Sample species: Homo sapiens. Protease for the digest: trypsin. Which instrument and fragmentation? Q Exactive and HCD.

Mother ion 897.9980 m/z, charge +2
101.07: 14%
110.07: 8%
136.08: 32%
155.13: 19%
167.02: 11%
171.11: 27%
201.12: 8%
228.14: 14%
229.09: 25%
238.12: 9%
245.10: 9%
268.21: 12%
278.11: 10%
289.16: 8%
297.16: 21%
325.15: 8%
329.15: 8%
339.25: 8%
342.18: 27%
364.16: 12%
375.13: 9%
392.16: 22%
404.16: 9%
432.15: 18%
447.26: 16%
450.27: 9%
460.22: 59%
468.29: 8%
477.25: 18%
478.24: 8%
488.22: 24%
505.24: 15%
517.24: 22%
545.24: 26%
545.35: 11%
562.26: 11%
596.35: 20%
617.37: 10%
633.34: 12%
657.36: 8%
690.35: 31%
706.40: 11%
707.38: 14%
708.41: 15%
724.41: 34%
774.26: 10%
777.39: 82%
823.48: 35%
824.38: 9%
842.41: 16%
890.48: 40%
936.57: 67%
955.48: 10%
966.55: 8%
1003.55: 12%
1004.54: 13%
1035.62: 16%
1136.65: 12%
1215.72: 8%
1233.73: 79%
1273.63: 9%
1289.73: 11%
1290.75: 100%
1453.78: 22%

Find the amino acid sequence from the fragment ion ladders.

The precursor, m/z 897.9980 with charge state 2+, has neutral mass 1793.981 Da.

y ladder as read from the C-terminus, with water plus a proton (19.018) as the base:
y1 155.13: +136.11 = K(+8.01)
y2 268.21: +113.08 = L/I
y3 339.25: +71.04 = A
y4 468.29: +129.04 = E
y5 596.35: +128.06 = Q
y6 724.41: +128.06 = Q
y7 823.48: +99.07 = V
y8 936.57: +113.09 = L/I
y9 1035.62: +99.05 = V
y11 1233.73: +198.11 = a gap that may be P + T (this step gives no order)
y12 1290.75: +57.02 = G
MH+ minus the last y ion: 504.24 = a gap, left open

b series, N-terminal end first, starting from the mass of a proton (1.007):
b2 171.11: +170.10 = a gap that may be A + V, or G + L/I (this step gives no order)
b3 228.14: +57.03 = G
b4 342.18: +114.04 = N
b5 505.24: +163.06 = Y
b6 562.26: +57.02 = G

So far the sequence reads [170.10 Da]GNYG[198.11 Da]VLVQQEALK(+8), with masses in place of the unread parts. Any L could be I.

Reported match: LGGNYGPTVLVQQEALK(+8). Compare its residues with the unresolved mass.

170.10: LG, 170.106 by calculation
198.11: PT, 198.100 by calculation
Total: 1793.977 Da calculated, 1793.981 Da from the precursor.

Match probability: 99%
Identified fragments: 155.13 y1 +K(+8), 268.21 y2 +L, 339.25 y3 +A, 468.29 y4 +E, 596.35 y5 +Q, 724.41 y6 +Q, 823.48 y7 +V, 936.57 y8 +L, 1035.62 y9 +V, 1233.73 y11 +PT, 617.37 y11 2+, 1290.75 y12 +G, 171.11 b2 +LG, 228.14 b3 +G, 342.18 b4 +N, 505.24 b5 +Y, 562.26 b6 +G, 450.27 y4-H2O, 706.40 y6-H2O, 707.38 y6-NH3, 1215.72 y11-H2O, 325.15 b4-NH3, 488.22 b5-NH3, 545.24 b6-NH3, 842.41 b9-NH3, 955.48 b10-NH3, 477.25 a5, 201.12 internal-TV, 229.09 internal-GGN, 278.11 internal-NY, 329.15 internal-QEA, 392.16 internal-GGNY, 101.07 immonium Q, 136.08 immonium Y